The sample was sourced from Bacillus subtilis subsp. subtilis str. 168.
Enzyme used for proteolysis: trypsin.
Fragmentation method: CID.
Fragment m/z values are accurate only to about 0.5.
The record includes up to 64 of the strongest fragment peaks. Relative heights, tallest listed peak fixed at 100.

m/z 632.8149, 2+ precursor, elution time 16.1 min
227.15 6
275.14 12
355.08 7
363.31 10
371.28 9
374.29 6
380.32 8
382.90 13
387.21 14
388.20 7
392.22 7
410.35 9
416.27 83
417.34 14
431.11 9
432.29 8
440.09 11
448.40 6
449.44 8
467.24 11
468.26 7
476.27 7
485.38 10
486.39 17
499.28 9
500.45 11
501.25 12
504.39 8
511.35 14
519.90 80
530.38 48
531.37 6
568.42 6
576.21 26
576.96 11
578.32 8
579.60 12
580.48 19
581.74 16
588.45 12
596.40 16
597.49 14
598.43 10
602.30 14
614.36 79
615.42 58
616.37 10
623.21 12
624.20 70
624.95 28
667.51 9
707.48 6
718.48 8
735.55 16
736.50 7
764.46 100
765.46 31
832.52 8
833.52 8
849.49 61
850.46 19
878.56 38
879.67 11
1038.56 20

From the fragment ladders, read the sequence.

The neutral mass is 1263.615 Da for the 2+ precursor at m/z 632.8149.

Beginning at water plus a proton (19.018), read the y ions from the C-terminus:
y? 416.27: +397.25 = a gap that this step does not resolve
y? 530.38: +114.11 = N
y? 667.51: +137.13 = H
y? 764.46: +96.95 = P
y? 878.56: +114.10 = N
y? 1038.56: +160.00 = C(+57.02)
Difference between MH+ and the last y ion: 226.06 = a gap that could be E + P, or L/I + L/I

The b ladder begins at 1.007 (a proton) and is read from the N-terminus:
b2 227.15: +226.14 = a gap that could be E + P, or L/I + L/I
b3 387.21: +160.06 = C(+57.02)
b4 501.25: +114.04 = N
b6 735.55: +234.30 = a gap that could be A + Y, or F + S, or H + P, or M(+15.99) + S
b7 849.49: +113.94 = N
Spacing between the final b ion and MH+ minus water: 397.12 = a gap that this step does not resolve

Result: <gap 226.14>C(+57.02)NPHN<gap 397.25>, incomplete where a mass is shown.

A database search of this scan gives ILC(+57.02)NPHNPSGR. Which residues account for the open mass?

- IL: calculated 226.168, observed 226.14
- PSGR: calculated 397.207, observed 397.25
The peptide's calculated mass is 1263.614 Da.

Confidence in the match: secure, 99%
Fragment annotation:
y7 764.46
y4 416.27
y9(2+) 519.90
precursor-H2O(2+) 624.20
b7 849.49
y5 530.38
y8 878.56
y7 M+1 765.46
y9 1038.56
b7 M+1 850.46
b6 735.55
y4 M+1 417.34
b3 387.21
y7(2+) 382.90
b4 501.25
y8(2+) 440.09
y8 M+1 879.67
y6 667.51
b6-NH3 718.48
b7-NH3 832.52
b6 M+1 736.50
a6 707.48
b2 227.15
y5 M+1 531.37